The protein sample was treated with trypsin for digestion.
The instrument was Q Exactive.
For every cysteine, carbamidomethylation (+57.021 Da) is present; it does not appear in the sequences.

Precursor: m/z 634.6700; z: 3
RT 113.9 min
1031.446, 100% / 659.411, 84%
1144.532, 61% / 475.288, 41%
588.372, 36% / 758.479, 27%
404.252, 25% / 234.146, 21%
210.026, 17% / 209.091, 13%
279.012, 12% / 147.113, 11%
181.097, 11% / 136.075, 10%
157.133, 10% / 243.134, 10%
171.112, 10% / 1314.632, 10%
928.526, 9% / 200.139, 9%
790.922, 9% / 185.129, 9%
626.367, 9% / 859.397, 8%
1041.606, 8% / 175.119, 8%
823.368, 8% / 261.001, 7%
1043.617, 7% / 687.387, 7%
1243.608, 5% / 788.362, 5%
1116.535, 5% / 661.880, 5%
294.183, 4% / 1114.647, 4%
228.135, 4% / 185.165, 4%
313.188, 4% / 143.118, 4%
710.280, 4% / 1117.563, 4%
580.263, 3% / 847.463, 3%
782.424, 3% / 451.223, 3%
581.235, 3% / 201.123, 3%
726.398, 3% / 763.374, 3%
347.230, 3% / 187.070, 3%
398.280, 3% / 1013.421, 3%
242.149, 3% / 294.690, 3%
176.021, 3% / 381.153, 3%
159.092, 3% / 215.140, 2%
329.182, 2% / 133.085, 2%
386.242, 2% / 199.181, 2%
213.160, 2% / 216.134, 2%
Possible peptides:
1) (pyro)-QPIEEAHAGDIVAIAGLSK: confident, 99%
Explained intensity: 82%; Neutral mass: 1900.988 Da
Peak annotations:
1031.446: b10
659.411: y7
1144.532: b11
475.288: y5
588.372: y6
758.479: y8
404.252: y4
234.146: y2
209.091: b2
147.113: y1
181.097: a2
157.133: int. AI-CO
243.134: int. IE
171.112: int. VA
1314.632: b13
790.922: y16^2+
185.129: int. AI
626.367: y13^2+
859.397: b8
1043.617: y11
1243.608: b12
788.362: b7
1116.535: a11
661.880: y14^2+
294.183: a3
1114.647: y12
185.165: int. IV-CO
313.188: int. AIAG
143.118: int. VA-CO
580.263: b5
847.463: y17^2+
451.223: b4
201.123: int. LS
726.398: y15^2+
347.230: y3
1013.421: b10-H2O
242.149: int. IAG
294.690: y6^2+
381.153: int. HAGD
215.140: int. IE-CO
329.182: int. AGLS
386.242: y4-H2O
213.160: int. IV
216.134: y2-H2O